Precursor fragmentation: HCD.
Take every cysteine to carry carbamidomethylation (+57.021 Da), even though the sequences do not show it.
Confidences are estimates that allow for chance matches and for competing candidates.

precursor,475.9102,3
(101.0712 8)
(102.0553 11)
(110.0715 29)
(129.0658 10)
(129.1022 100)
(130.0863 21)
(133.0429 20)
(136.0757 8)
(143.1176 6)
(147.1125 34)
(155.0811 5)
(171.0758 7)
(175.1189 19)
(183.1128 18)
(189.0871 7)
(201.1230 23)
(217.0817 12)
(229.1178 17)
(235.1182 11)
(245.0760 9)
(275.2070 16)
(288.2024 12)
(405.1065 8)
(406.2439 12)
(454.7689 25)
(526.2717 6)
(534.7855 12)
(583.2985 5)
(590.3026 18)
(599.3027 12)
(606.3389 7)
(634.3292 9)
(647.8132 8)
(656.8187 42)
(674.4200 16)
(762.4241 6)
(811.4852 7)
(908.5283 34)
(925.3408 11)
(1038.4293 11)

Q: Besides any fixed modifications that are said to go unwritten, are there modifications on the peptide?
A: No modification to report.

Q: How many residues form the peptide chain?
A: It contains 12 residues.

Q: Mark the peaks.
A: [(147.1125, "y1 +K"), (275.2070, "y2 +K"), (674.4200, "y6"), (811.4852, "y7 +H"), (406.2439, "y7++"), (908.5283, "y8 +P"), (454.7689, "y8++"), (534.7855, "y9++ +C"), (599.3027, "y10++ +E"), (656.8187, "y11++ +D"), (229.1178, "b2 +LD"), (1038.4293, "b9"), (129.1022, "y1-H2O"), (130.0863, "y1-NH3"), (526.2717, "y9-NH3++"), (590.3026, "y10-H2O++"), (647.8132, "y11-H2O++"), (201.1230, "a2"), (217.0817, "int. DE-CO"), (235.1182, "int. PH"), (245.0760, "int. DE"), (405.1065, "int. DEC"), (634.3292, "int. PHSQAL"), (101.0712, "immonium Q"), (102.0553, "immonium E"), (110.0715, "immonium H"), (133.0429, "immonium C(cam)")]

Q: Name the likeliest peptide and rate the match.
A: LDECPHSQALKK - 0.99